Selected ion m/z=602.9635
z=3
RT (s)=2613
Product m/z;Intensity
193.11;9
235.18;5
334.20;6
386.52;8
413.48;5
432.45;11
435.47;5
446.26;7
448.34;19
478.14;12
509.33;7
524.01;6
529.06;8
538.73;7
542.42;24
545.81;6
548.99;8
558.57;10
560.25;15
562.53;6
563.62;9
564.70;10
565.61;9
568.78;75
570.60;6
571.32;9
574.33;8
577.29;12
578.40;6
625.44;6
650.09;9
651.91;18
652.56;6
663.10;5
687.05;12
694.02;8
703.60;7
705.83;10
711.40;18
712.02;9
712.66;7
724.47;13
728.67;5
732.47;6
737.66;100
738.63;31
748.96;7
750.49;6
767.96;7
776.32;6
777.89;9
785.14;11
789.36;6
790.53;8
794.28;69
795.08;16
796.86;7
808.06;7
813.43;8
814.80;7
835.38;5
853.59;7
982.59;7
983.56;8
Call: GYLTRPHEEFEATTR
Probability: 0.99
Other possibilities: none
Modified residues: none; Formula: C79H119N23O26; Precursor error: -0.5 ppm; Cleavages seen: 8 of 14; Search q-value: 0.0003; Order not shown by the fragments: G1-Y2, R5-H7, A12-R15
Annotated peaks: y(12)(2+) 737.66, y(13)(2+) 794.28, b(9)(2+) 542.42, y(4) 448.34, y(9)(2+) or y(5)-NH3 560.25, y(6) 724.47, b(8)(2+) 478.14, y(11)(2+) 687.05, y(5) 577.29, y(13)-H2O(2+) 785.14, a(2) 193.11, b(5)-NH3 574.33, y(8) 982.59, y(7) 853.59, y(5) iso1 578.40, b(3) 334.20, b(4) 435.47, b(7)(2+) 413.48

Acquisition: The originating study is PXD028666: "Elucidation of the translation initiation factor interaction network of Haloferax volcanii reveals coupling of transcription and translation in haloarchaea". The sample analysed here came from Haloferax volcanii. Sample details: material: cytoplasmic extract, nickel affinity eluate; extract: His6-tag co-affinity isolation, tryptic digest. Protease for the digest: trypsin. Fragmentation by CID; spectra measured on LTQ Orbitrap Velos. Fragment m/z values are accurate only to about 0.5.